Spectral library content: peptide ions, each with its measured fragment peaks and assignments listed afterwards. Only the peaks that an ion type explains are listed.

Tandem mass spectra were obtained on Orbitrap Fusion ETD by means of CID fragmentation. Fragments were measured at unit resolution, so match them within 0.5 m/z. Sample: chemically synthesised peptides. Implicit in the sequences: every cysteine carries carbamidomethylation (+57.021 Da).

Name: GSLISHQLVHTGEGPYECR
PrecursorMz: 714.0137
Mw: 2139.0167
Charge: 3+
mz_values: [885.4,708.1,781.3,842.1,942.2,1068.5,603.2,967.3,903.6,680.2,587.5,536.8,628.5,935.4,666.2,724.3,1069.5,968.3,335.1,671.6,700.0,782.4,590.9,936.5,240.1,910.3]
intensity_values: [1000,814,710,539,531,512,450,438,421,406,401,395,395,394,377,297,250,247,246,244,231,224,190,190,166,165]
annotation: ["y15 2+","precursor-H2O 3+","y6","y14 2+","y16 2+","y9","y10 2+","y8","b17 2+","b13 2+","b11 2+","b10 2+","y16 3+","b9","y17 3+","y5","y9 iso1","y8 iso1","y2","b13-H2O 2+","b14-H2O 2+","y6 iso1","y15 3+","b9 iso1","b3-H2O","y7"]
Estimated confidence: 0.99

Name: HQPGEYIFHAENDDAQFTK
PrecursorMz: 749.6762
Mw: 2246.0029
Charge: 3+
mz_values: [991.6,266.1,1138.5,594.3,827.5,249.1,1067.4,555.4,972.4,709.4,638.4,1139.5,938.3]
intensity_values: [1000,81,49,48,43,39,33,32,31,27,27,23,22]
annotation: ["y17 2+","b2","y10","y5","b14 2+","b2-NH3","y9","b9 2+","b8","y6","y11 2+","y10 iso1","y8"]
Estimated confidence: 0.99

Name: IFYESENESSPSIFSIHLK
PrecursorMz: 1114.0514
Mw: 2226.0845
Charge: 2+
mz_values: [1041.6,1042.6,1215.6,1216.6,984.1,744.4,1128.6,1458.7,1459.7,1129.6,1012.4,597.3,1344.7,1675.8,1168.4,745.4,1674.8,1345.6,1105.2,397.3,1082.4,1081.5,1186.5,1013.4,902.4,1023.5,1587.7,1588.7,1466.6,1099.3,857.5]
intensity_values: [1000,559,511,382,378,317,293,205,198,189,177,173,170,158,140,140,136,135,120,106,98,95,88,86,85,84,80,76,75,75,74]
annotation: ["y9","y9 iso1","y11","y11 iso1","y17 2+","y6","y10","y13","y13 iso1","y10 iso1","b8","y5","y12","y15 iso1","b10-H2O","y6 iso1","y15","y12 iso1","precursor-H2O 2+","y3","b9-NH3","b9-H2O","b10","b8 iso1","y16 2+","y9-H2O","y14","y14 iso1","b13-NH3","b9","y7"]
Estimated confidence: 0.99

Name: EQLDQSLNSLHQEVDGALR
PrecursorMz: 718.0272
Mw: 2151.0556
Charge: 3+
mz_values: [770.1,948.2,891.4,669.8,513.0,612.8,726.6,632.6,833.9,683.2,468.2,596.3,353.1,531.3,416.2,240.1,569.4,630.4,684.4]
intensity_values: [1000,500,376,328,281,241,232,205,168,160,158,156,145,132,87,86,86,79,56]
annotation: ["y14 2+","y17 2+","y16 2+","y12 2+","y9 2+","y11 2+","y13 2+","y17 3+","y15 2+","b6-H2O","b4-H2O","b5-H2O","b3-H2O","y5","y4","b2-H2O","y10 2+","y6","b6-H2O iso1"]
Estimated confidence: 0.99

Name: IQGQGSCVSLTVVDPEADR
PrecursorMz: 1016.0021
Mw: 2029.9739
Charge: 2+
mz_values: [587.3,702.3,1444.7,1201.5,801.3,1001.5,900.4,895.6,1329.6,1114.5,1311.6,588.3,1230.6,1445.7,1202.5,1604.7,1212.6,1300.6,1002.4,1460.6,703.3,830.5,1131.5,901.4,1113.6,1426.6,1030.4,1330.6,812.4]
intensity_values: [1000,618,488,414,379,372,341,269,239,162,159,155,140,125,124,118,101,92,91,90,88,86,79,76,75,73,67,65,60]
annotation: ["y5","y6","b14","y11","y7","y9","y8","y17 2+","b13","y10","b13-H2O","y5 iso1","b12","b14 iso1","y11 iso1","y15","b12-H2O","y12","y9 iso1","y13","y6 iso1","b8","b11","y8 iso1","b11-H2O","b14-H2O","b10","b13 iso1","b8-H2O"]
Estimated confidence: 0.90